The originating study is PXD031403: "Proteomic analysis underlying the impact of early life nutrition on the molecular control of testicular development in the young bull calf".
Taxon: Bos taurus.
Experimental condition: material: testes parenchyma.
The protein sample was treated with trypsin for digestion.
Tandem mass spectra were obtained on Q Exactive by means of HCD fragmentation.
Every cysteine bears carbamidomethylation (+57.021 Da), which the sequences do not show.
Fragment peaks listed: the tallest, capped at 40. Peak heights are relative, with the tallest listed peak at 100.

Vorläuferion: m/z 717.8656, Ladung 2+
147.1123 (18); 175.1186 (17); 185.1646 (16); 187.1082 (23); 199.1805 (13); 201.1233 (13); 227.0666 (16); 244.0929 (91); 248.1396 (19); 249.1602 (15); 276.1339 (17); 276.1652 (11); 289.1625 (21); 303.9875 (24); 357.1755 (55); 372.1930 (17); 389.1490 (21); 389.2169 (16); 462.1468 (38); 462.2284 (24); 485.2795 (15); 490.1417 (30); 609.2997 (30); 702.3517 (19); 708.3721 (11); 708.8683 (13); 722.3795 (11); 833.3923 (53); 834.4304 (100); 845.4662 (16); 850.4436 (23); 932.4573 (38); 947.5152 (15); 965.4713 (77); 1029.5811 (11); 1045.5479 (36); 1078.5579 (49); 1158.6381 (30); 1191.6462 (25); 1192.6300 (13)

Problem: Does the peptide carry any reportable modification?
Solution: Modifications to report: none.

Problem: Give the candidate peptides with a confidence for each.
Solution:
1. DQLIDQLFGETR, 99%

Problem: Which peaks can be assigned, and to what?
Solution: 175.12 [y1], 227.07 [b2-NH3], 244.09 [b2], 276.17 [y2], 357.18 [b3], 389.22 [internal QLF], 462.23 [y4], 609.30 [y5], 708.87 [parent-H2O 2+], 722.38 [y6], 850.44 [y7], 965.47 [y8], 1078.56 [y9], 1191.65 [y10]

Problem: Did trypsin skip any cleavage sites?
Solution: No site was missed.